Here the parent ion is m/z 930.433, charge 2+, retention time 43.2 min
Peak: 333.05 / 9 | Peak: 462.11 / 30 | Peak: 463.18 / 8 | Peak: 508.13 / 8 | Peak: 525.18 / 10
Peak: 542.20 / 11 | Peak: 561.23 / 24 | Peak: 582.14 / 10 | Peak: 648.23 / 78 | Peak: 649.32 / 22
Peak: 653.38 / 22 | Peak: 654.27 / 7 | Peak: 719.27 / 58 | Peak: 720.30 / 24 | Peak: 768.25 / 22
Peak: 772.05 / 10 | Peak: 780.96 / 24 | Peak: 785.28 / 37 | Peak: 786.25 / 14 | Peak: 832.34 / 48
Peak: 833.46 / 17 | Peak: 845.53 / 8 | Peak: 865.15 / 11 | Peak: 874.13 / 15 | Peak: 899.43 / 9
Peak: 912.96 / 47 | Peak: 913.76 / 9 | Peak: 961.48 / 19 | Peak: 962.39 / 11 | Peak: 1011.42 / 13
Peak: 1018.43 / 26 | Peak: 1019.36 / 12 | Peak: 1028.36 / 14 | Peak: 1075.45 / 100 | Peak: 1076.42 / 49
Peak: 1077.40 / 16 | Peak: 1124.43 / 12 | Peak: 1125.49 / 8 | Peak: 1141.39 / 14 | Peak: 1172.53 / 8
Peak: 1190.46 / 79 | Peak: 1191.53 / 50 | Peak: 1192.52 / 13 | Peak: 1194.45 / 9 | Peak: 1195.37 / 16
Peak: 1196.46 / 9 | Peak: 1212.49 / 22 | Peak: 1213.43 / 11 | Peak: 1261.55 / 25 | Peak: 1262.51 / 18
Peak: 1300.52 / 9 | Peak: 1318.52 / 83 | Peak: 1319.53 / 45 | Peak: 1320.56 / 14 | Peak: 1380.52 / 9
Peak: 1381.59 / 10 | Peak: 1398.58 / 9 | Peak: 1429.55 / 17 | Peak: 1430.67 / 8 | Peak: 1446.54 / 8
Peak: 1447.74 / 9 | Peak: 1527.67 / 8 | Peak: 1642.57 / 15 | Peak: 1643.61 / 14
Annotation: 333.05 [y3 +DAK]; 462.11 [y4 +E]; 561.23 [y5 +V]; 648.23 [y6 +S]; 719.27 [y7 +A]; 832.34 [y8 +L]; 961.48 [y9 +E]; 1018.43 [y10 +G]; 1075.45 [y11 +G]; 1190.46 [y12 +D]; 1261.55 [y13 +A]; 1318.52 [y14 +G]; 1446.54 [y15 +Q]; 780.96 [y16++ +N]; 845.53 [y17++ +E]; 542.20 [b5]; 785.28 [b8 +GAD]; 899.43 [b10 +GG]; 1028.36 [b11 +E]; 1141.39 [b12 +L]; 1212.49 [b13 +A]; 1398.58 [b15 +SV]; 1527.67 [b16 +E]; 1642.57 [b17 +D]; 1172.53 [y12-H2O]; 1300.52 [y14-H2O]; 1429.55 [y15-NH3]; 525.18 [b5-NH3]; 582.14 [b6-NH3]; 768.25 [b8-NH3]; 1011.42 [b11-NH3]; 1124.43 [b12-NH3]; 1194.45 [b13-H2O]; 1195.37 [b13-NH3]; 1380.52 [b15-H2O]; 1381.59 [b15-NH3]; 463.18 [y4 iso1]; 649.32 [y6 iso1]; 720.30 [y7 iso1]; 786.25 [b8 iso1]; 833.46 [y8 iso1]; 962.39 [y9 iso1]; 1019.36 [y10 iso1]; 1076.42 [y11 iso1]; 1125.49 [b12-NH3 iso1]; 1191.53 [y12 iso1]; 1196.46 [b13-NH3 iso1]; 1213.43 [b13 iso1]; 1262.51 [y13 iso1]; 1319.53 [y14 iso1]; 1430.67 [y15-NH3 iso1]; 1643.61 [b17 iso1]
Possible peptides:
  IGENQGADGGELASVEDAK 99%
Elemental formula: C75H122N22O33; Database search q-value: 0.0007; Neutral mass: 1858.851 Da

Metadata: Digestion enzyme: trypsin. These are CID spectra acquired on LTQ Orbitrap Velos. The fragment scans are low resolution (about ±0.5 m/z).